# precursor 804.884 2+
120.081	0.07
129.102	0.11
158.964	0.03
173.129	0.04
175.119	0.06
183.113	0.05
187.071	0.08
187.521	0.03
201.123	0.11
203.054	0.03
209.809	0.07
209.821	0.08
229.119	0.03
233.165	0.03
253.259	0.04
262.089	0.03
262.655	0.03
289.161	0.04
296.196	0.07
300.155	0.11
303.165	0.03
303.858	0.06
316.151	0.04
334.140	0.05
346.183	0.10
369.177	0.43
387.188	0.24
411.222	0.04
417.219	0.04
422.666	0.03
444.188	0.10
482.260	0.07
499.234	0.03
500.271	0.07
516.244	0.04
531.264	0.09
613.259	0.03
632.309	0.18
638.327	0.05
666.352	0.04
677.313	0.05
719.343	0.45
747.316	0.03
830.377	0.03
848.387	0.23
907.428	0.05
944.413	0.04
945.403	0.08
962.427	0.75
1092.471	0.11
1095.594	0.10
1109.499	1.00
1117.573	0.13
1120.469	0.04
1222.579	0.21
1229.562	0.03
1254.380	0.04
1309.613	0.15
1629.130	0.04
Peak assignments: [(120.081, "Imm-F"), (173.129, "internal-IS-CO"), (175.119, "y1"), (183.113, "internal-IS-H2O"), (201.123, "internal-IS"), (289.161, "y2"), (346.183, "y3"), (417.219, "y4"), (531.264, "y5"), (632.309, "y6"), (719.343, "y7"), (830.377, "y8-H2O"), (848.387, "y8"), (944.413, "y9-H2O"), (945.403, "y9-NH3"), (962.427, "y9"), (1092.471, "y10-NH3"), (1109.499, "y10"), (1222.579, "y11"), (1309.613, "y12")]
Suggested sequence: WISLFNESTNAGNR
Chance of being right: 90%
Lower-ranked matches: nothing close
Monoisotopic mass: 1607.7692 Da | Backbone bonds with an ion: 12 of 13 | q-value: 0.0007 | Source protein: Ammonia monooxygenase subunit B (amoB, A0A2I7UGI0) | Protein positions: 101-114 | Taxon: Candidatus Nitrosocaldus | Peptide ends: one end was not made by the enzyme | Order not fixed by the main ion series: W1-I2

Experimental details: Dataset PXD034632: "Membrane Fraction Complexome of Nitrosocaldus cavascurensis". The sample analysed here came from Candidatus Nitrosocaldus cavascurensis. Experimental condition: material: cell membrane fraction; medium: freshwater medium with 1 mM ammonium chloride and 1 mM pyruvate; setting: bioreactor batch culture at 68 °C, pH 7.0; extract: n-dodecyl-beta-D-maltoside solubilized membrane proteins, blue-native PAGE gel bands. The proteins underwent trypsin digestion. What were the spectra measured on? Q Exactive HF. These are deconvoluted peaks, so an ion of higher charge, the precursor included, can appear at its 1+ m/z.